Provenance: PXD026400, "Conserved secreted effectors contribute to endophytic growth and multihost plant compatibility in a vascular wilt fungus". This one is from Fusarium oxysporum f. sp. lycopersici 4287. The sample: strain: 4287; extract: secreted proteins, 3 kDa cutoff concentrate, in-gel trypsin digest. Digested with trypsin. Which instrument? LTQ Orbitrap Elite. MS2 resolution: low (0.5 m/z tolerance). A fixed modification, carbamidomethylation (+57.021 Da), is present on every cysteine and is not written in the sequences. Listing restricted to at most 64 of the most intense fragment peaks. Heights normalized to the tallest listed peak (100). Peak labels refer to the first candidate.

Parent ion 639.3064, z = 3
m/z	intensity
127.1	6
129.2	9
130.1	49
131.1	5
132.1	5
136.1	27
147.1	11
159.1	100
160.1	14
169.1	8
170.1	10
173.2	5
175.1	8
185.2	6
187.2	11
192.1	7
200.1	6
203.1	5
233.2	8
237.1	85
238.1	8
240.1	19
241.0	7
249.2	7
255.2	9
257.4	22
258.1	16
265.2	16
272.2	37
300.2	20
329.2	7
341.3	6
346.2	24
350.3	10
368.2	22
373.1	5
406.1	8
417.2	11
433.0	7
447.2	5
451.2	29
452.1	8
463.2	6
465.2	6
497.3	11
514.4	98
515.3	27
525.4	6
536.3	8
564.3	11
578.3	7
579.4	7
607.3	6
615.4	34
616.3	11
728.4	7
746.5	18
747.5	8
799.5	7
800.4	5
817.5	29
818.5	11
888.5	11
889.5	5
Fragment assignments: 147.1 = y1; 346.2 = y3; 417.2 = y4; 514.4 = y5; 615.4 = y6; 746.5 = y7; 817.5 = y8; 888.5 = y9; 265.2 = b2; 451.2 = b3; 564.3 = b4; 130.1 = y1-NH3; 329.2 = y3-NH3; 497.3 = y5-NH3; 728.4 = y7-H2O; 799.5 = y8-H2O; 237.1 = a2; 536.3 = a4; 136.1 = Y immonium; 159.1 = W immonium; 452.1 = b3 iso1; 515.3 = y5 iso1; 616.3 = y6 iso1; 747.5 = y7 iso1; 818.5 = y8 iso1; 889.5 = y9 iso1
Sequence: TYWIYDWAAMTPAAQK (99%)
Modifications: none | Formula: C91H126N20O24S | Source protein: Uncharacterized protein (FOXG_17014, A0A0J9WBF3) | Species: Fusarium oxysporum | Neutral mass: 1914.897 Da